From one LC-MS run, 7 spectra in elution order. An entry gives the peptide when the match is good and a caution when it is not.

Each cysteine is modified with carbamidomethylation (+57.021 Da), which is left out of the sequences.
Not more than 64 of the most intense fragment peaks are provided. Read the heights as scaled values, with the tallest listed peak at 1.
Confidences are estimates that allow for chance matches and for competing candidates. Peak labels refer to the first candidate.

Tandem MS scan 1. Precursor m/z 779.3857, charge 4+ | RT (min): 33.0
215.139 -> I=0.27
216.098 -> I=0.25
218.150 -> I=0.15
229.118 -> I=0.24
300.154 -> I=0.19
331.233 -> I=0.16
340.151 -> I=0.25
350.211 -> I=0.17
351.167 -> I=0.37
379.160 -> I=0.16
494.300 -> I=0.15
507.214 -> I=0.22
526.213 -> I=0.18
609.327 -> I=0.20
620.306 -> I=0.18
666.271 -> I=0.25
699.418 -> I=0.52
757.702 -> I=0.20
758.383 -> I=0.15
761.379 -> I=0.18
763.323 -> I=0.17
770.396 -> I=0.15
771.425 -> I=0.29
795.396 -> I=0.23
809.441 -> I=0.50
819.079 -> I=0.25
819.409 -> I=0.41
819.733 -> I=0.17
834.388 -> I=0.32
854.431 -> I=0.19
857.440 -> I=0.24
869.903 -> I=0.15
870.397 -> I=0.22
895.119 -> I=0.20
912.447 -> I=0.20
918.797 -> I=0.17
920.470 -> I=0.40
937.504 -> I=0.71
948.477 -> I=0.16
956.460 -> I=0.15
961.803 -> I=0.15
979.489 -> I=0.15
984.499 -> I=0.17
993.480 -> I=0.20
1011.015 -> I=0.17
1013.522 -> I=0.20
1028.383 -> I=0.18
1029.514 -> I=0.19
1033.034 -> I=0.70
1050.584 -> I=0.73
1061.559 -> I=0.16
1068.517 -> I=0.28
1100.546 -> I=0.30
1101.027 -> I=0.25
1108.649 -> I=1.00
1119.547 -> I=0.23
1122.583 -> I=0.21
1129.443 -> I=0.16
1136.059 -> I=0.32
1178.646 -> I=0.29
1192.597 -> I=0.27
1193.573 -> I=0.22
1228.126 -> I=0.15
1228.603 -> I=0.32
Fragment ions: no ion series assigned
Call: no reliable match

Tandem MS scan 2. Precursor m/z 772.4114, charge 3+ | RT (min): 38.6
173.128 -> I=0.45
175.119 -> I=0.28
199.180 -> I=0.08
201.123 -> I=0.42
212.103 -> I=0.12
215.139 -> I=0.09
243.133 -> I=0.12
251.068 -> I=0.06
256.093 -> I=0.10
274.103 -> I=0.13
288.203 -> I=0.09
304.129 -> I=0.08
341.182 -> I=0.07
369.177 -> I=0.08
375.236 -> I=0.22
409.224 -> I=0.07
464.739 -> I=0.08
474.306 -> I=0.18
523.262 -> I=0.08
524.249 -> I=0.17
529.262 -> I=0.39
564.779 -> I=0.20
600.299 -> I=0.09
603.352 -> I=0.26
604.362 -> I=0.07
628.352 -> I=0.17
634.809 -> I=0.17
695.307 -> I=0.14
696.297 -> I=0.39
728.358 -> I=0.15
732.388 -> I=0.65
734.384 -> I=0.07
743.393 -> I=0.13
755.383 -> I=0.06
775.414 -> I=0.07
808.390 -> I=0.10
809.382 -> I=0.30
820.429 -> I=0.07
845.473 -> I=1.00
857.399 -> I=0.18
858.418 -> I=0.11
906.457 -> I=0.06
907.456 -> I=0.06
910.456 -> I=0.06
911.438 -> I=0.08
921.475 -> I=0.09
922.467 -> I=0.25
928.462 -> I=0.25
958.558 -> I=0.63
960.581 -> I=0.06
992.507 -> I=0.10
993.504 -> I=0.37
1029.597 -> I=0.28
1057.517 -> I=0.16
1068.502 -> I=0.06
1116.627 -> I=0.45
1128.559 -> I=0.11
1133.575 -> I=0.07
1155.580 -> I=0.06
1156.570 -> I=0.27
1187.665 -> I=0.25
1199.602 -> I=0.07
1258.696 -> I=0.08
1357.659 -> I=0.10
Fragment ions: no ion series assigned
Call: unassigned

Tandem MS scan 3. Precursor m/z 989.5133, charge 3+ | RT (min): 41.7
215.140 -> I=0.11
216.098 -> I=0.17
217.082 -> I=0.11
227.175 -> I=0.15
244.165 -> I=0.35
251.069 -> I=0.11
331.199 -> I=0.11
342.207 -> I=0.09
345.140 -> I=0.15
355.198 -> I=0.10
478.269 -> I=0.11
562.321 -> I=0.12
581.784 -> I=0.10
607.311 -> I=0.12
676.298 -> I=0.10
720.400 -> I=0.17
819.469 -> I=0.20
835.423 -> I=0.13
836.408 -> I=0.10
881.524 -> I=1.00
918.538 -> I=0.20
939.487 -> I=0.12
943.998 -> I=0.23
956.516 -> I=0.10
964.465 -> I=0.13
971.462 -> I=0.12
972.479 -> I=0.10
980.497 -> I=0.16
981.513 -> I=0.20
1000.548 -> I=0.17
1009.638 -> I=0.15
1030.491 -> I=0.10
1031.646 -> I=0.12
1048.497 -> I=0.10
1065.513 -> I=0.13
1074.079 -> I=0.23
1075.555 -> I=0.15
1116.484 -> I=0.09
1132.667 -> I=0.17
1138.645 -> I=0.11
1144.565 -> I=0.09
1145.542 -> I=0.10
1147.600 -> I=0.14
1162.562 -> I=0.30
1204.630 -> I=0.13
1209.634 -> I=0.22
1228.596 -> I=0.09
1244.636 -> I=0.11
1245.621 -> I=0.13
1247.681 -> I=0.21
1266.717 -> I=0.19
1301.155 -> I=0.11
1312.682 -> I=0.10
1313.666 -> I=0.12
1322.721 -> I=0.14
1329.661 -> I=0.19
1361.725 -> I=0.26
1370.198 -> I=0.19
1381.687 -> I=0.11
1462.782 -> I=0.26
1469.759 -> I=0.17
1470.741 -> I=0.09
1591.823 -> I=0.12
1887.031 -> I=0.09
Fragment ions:
881.524 y8
1138.645 y10
1266.717 y11
1887.031 y16
943.998 y16++
1000.548 y17++
1074.079 y18++
1147.600 y19++
1204.630 y20++
1312.682 y22++
1370.198 y23++
227.175 b2
342.207 b3
345.140 ENT internal
355.198 EKP internal
Call: LIDTDNFFIYENTIQEKPPQGIITR isolated at M+1
Probability correct: 90%
Explained intensity: 30%

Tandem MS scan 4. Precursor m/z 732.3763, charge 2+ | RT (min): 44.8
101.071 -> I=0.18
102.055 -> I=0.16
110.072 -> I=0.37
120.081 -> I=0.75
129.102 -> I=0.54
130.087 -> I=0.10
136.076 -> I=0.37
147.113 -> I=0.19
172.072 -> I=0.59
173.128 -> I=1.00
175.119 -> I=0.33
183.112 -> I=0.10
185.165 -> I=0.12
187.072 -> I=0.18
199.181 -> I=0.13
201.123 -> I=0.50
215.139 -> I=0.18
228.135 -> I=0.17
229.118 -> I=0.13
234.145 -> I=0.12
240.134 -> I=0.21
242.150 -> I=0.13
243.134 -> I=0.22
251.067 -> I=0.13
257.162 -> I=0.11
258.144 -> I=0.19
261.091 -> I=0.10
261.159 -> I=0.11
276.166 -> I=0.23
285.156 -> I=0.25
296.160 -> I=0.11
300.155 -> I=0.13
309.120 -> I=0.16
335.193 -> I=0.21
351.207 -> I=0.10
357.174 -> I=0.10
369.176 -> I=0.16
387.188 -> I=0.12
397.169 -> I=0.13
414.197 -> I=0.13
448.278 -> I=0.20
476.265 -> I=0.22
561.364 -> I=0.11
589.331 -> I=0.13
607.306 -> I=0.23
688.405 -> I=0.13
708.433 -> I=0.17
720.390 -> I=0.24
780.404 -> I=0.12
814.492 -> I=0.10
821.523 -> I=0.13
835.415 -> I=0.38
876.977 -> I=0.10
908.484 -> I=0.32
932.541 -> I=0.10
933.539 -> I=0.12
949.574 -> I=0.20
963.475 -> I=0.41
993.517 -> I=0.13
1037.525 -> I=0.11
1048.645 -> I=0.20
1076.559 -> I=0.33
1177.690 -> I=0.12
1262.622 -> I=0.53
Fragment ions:
175.119 y1
476.265 y4
607.306 y5
720.390 y6
835.415 y7
963.475 y8
1076.559 y9
1262.622 y11
201.123 b2
258.144 b3
387.188 b4
183.112 b2-H2O
240.134 b3-H2O
369.176 b4-H2O
173.128 a2
300.155 GEL internal
357.174 LQD internal
101.071 Q immonium
102.055 E immonium
Call: TVGELQDIMGLMR isolated at M+1
Probability correct: 99%
Explained intensity: 39%; From protein: Uncharacterized protein (pdam_00013548, A0A3M6TD29)

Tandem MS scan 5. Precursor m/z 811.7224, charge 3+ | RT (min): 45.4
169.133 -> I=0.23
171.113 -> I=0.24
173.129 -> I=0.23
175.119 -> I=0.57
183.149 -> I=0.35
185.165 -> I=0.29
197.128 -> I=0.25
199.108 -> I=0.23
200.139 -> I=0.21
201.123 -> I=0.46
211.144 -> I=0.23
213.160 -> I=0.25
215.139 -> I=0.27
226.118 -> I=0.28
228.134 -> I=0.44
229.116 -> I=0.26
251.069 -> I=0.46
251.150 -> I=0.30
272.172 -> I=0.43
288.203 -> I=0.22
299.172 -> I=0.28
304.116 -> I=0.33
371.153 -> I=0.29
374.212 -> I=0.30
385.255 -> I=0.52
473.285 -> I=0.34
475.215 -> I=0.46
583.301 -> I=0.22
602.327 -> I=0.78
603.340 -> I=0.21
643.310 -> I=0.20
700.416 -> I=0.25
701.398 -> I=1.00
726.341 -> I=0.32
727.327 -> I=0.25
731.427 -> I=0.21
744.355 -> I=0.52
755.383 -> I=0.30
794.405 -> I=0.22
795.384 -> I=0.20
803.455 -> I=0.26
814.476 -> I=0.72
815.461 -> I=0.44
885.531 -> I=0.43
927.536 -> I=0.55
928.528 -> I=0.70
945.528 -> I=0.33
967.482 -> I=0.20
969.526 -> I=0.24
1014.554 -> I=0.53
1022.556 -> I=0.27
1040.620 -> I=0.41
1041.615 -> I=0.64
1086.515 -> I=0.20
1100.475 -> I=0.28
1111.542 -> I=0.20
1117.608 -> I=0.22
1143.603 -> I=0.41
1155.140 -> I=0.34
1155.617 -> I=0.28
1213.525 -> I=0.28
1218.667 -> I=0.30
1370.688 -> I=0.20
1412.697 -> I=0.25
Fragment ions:
175.119 y1
374.212 y3
473.285 y4
602.327 y5
701.398 y6
814.476 y7
885.531 y8
1014.554 y9
1143.603 y10
643.310 b6
744.355 b7
1412.697 y12-H2O
726.341 b7-H2O
727.327 b7-NH3
299.172 VAQ internal
Call: DDKGNLTPCTWEEALVEVAQR isolated at M+2
Probability correct: 99%
Explained intensity: 31%

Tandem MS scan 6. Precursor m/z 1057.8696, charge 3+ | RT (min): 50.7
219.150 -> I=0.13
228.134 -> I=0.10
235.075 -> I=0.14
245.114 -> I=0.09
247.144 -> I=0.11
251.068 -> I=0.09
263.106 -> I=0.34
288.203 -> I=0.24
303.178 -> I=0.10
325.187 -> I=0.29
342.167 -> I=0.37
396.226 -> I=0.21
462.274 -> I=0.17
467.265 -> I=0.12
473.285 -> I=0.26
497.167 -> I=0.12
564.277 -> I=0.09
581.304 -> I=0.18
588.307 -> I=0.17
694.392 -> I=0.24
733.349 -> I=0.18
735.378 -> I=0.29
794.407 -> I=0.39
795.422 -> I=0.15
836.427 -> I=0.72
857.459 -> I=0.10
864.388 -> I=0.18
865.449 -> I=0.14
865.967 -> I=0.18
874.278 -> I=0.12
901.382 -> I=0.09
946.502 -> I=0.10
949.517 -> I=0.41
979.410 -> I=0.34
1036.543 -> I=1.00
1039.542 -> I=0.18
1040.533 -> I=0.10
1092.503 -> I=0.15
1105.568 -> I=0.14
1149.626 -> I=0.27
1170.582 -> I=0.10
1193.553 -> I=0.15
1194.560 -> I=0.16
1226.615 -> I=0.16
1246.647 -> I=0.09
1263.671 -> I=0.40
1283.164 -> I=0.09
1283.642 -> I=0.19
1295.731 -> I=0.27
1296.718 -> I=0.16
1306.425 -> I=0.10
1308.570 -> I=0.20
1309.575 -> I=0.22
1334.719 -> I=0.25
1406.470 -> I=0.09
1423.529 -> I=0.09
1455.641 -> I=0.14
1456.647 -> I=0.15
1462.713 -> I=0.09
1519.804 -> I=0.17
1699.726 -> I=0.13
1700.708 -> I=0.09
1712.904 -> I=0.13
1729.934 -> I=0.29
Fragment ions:
794.407 y8
946.502 y18++
1039.542 y20++
1226.615 y23++
1283.164 y24++
247.144 b2
1092.503 b9
219.150 a2
Call: FVMNLLNEMSVGMQANRVEVIPFGTSASK isolated at M+2
Probability correct: 50%
Alternative assignments: FVMN(deam)LLNEMSVGMQANRVEVIPFGTSASK isolated at M+1 (prob. 5%)

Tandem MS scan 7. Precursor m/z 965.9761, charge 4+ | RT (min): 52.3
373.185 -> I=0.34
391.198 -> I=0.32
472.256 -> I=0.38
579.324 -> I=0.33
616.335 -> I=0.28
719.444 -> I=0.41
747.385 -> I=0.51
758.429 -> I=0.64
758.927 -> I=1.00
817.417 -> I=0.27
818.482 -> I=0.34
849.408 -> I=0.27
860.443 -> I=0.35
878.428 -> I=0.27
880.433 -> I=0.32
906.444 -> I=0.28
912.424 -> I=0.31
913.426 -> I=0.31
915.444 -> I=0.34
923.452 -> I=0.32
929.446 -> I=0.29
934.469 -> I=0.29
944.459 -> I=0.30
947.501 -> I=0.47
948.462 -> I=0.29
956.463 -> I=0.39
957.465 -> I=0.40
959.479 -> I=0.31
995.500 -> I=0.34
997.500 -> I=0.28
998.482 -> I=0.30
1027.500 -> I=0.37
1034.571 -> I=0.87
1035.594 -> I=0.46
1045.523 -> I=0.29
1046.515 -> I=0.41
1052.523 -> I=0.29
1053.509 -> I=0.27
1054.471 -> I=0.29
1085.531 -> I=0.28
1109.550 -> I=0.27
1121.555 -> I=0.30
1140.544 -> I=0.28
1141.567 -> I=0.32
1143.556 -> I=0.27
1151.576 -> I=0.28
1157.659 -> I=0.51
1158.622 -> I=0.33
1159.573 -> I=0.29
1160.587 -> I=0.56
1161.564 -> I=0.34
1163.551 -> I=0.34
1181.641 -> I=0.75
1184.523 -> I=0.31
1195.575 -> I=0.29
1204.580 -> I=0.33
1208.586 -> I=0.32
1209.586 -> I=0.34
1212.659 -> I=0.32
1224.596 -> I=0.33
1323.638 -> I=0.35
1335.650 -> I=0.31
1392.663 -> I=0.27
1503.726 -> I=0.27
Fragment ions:
616.335 y5
747.385 y6
1046.515 y9
1160.587 y10
1323.638 y23++
1143.556 y10-NH3
Call: ALEEELGTALVSQLSSQDQEEVDNLNGEIMALQER isolated at M+2
Probability correct: 35%
Alternative assignments: MSVENTYSPPPGLGEEMGPIIGALKEGSAMTRYYSK (prob. 15%); ALEEELGTALVSQLSSQDQEEVDNLN(deam)GEIMALQER isolated at M+1 (prob. 10%); ALEEELGTALVSQLSSQDQEEVDN(deam)LNGEIMALQER isolated at M+1 (prob. 10%)

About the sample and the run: Sample organism: Pocillopora acuta. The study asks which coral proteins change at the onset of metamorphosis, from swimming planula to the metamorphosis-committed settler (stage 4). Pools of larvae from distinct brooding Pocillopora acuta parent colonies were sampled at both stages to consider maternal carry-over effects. Pools of 10 larvae extracted with TFA and neutralised with Tris, reduced (TCEP), alkylated (chloroacetamide), trypsin-digested and C18-desalted. NanoLC on CSH C18 with a 45 min gradient, Q Exactive HF, positive ESI, Top20 DDA. Conditions of this sample: material: whole larvae (pool of 10); time: planula larva. Proteolytic enzyme: trypsin. Fragment spectra were generated by HCD and measured on Q Exactive HF.